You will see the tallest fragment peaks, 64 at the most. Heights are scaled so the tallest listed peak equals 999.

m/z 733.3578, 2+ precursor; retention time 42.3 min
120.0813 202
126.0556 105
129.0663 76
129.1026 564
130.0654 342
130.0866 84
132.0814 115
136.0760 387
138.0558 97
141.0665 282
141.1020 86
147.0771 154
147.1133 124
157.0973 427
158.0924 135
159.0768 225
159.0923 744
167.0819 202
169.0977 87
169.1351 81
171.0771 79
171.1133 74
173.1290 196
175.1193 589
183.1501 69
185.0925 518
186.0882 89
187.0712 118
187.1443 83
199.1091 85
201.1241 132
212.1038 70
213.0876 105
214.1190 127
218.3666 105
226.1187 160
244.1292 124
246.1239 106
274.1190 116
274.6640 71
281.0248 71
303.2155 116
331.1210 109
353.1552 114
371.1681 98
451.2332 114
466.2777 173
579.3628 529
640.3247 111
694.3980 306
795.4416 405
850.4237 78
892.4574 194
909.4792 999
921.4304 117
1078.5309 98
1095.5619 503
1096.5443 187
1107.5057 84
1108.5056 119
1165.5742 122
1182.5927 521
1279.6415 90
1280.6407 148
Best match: ADPSWNTDLYKR [high]
PTMs: none; Error: +0.9 ppm; Matched intensity: 61%; Bond coverage: 10 of 11; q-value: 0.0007; Order taken from the database: A1-D2
What each peak is:
136.0760	immonium Y
157.0973	internal PS-CO
158.0924	y1-NH3
159.0768	a2
159.0923	immonium W
167.0819	internal PS-H2O
175.1193	y1
185.0925	internal PS
187.0712	b2
213.0876	internal DP
246.1239	internal SW-CO
274.1190	internal SW
303.2155	y2
466.2777	y3
579.3628	y4
640.3247	y10²⁺
694.3980	y5
795.4416	y6
892.4574	y7-NH3
909.4792	y7
1078.5309	y8-NH3
1095.5619	y8
1165.5742	y9-NH3
1182.5927	y9
1279.6415	y10

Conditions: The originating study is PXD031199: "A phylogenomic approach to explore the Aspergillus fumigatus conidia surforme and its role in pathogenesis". The peptides result from digestion with trypsin. Analysis was carried out on Q Exactive HF.